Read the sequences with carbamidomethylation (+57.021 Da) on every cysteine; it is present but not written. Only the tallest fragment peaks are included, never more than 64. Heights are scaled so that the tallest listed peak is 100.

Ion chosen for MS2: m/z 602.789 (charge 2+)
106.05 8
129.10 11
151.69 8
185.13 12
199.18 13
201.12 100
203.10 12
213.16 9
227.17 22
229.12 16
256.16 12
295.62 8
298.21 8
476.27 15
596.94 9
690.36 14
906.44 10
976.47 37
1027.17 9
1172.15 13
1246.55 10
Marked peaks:
  476.27 y4+
  690.36 y6+
  976.47 y9+
  229.12 b2+
  129.10 y1-H2O+
  201.12 a2+
Candidate: DIDGNDVELSK
Confidence: highly likely
Runners-up: none close
Modified residues: none
Theoretical neutral mass: 1203.5619 Da
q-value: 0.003
From protein: Glutathione peroxidase (LOC112280871, A0A7I4DL31)
Residues: 96-106
Organism: Physcomitrium patens
Neutral mass: 1203.563 Da

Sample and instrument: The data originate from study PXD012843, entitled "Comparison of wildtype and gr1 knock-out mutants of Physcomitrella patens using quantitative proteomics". The sample is from Physcomitrium patens. Sample conditions: material: protonema; treatment: low light; mixed genotypes: wild type background (plastid roGFP2 sensor line) and gr1 knockout. Protein cleavage by trypsin. Spectra were recorded on Q Exactive using HCD fragmentation.